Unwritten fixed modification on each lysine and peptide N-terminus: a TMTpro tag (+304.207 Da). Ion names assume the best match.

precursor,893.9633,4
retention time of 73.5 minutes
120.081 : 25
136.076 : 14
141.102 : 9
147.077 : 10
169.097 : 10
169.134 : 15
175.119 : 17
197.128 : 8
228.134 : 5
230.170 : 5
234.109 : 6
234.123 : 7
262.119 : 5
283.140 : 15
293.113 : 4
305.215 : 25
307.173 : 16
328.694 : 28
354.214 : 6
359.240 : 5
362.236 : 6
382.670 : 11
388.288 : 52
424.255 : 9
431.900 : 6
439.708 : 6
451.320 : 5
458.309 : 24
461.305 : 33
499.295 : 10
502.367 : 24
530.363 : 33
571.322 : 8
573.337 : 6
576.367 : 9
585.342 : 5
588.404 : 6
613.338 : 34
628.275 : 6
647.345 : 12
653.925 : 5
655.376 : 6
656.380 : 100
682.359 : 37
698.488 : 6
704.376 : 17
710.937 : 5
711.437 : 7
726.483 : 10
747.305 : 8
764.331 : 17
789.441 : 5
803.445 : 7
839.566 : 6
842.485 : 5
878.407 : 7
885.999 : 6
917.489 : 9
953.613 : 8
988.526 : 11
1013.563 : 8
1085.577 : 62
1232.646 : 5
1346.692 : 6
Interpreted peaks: 175.119 y1; 359.240 y3; 458.309 y4; 573.337 y5; 704.376 y6; 803.445 y7; 917.489 y8; 988.526 y9; 1085.577 y10; 1232.646 y11; 1346.692 y12; 362.236 b1; 499.295 b2; 613.338 b3; 307.173 b3 2+; 764.331 b4; 382.670 b4 2+; 647.345 b6 2+; 431.900 b6 3+; 747.305 b4-NH3; 585.342 a3; 283.140 int(PAN); 424.255 int(PVLN); 571.322 int(PVLNF); 628.275 int(PANVMD); 726.483 int(PKPV); 839.566 int(PKPVL); 953.613 int(PKPVLN); 120.081 imm(F); 136.076 imm(Y); 305.215 tag ion
Ranked matches:
1. GHNC[+47.9847]PKPVLNFYEANFPANVMDVIAR 90%
Chemical formula: C147[13C]14H248N38[15N]4O45S2; Intensity explained: 47%; Bond coverage: 16 of 25; Order not fixed by the main ion series: P5-K6, P7-A14, I24-A25

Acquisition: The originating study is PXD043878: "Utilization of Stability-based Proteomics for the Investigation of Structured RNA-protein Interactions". The sample was sourced from Homo sapiens. Recorded for this sample: strain: LNCaP; material: nuclear lysate. Proteolysis: trypsin. Instrument: Orbitrap Exploris 480 (fragmentation by HCD).